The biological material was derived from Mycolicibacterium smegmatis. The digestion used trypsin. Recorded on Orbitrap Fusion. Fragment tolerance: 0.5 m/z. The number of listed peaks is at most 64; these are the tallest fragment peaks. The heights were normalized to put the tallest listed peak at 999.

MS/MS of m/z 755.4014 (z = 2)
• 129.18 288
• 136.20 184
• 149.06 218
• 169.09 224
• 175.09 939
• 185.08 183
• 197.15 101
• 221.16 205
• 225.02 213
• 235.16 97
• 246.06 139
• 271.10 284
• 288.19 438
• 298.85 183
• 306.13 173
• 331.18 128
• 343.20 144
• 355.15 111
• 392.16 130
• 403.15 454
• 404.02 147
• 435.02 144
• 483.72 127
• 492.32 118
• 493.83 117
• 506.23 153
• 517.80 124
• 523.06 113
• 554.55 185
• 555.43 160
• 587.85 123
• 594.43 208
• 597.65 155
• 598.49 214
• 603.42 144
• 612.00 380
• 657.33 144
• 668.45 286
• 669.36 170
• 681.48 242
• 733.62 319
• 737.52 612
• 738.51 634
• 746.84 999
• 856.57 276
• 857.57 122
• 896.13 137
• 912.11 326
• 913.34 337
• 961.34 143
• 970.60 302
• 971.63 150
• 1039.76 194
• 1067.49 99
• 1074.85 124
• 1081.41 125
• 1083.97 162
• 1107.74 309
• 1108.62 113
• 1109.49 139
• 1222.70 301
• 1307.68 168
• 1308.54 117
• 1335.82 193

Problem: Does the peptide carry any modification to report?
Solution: No, none.

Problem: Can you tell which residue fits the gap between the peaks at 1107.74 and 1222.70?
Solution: Subtraction gives 114.96, which matches the residue mass of aspartate (D) (115.03).

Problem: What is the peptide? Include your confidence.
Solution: MRDHNSTAPVLIR (secure)

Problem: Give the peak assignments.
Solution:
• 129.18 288 ?
• 136.20 184 ?
• 149.06 218 ?
• 169.09 224 ?
• 175.09 939 y1
• 185.08 183 ?
• 197.15 101 ?
• 221.16 205 ?
• 225.02 213 ?
• 235.16 97 ?
• 246.06 139 ?
• 271.10 284 b2-17
• 288.19 438 y2 or b2
• 298.85 183 ?
• 306.13 173 ?
• 331.18 128 ?
• 343.20 144 ?
• 355.15 111 ?
• 392.16 130 ?
• 403.15 454 b3
• 404.02 147 b3 M+1
• 435.02 144 ?
• 483.72 127 ?
• 492.32 118 ?
• 493.83 117 ?
• 506.23 153 ?
• 517.80 124 ?
• 523.06 113 ?
• 554.55 185 y10^2
• 555.43 160 ?
• 587.85 123 ?
• 594.43 208 ?
• 597.65 155 ?
• 598.49 214 ?
• 603.42 144 ?
• 612.00 380 y11^2 or b11^2
• 657.33 144 ?
• 668.45 286 y6
• 669.36 170 ?
• 681.48 242 ?
• 733.62 319 ?
• 737.52 612 ?
• 738.51 634 ?
• 746.84 999 precursor-18^2
• 856.57 276 y8
• 857.57 122 y8 M+1
• 896.13 137 ?
• 912.11 326 ?
• 913.34 337 b8
• 961.34 143 ?
• 970.60 302 y9
• 971.63 150 y9 M+1
• 1039.76 194 ?
• 1067.49 99 ?
• 1074.85 124 ?
• 1081.41 125 ?
• 1083.97 162 ?
• 1107.74 309 y10
• 1108.62 113 y10 M+1
• 1109.49 139 b10
• 1222.70 301 y11
• 1307.68 168 a12
• 1308.54 117 ?
• 1335.82 193 b12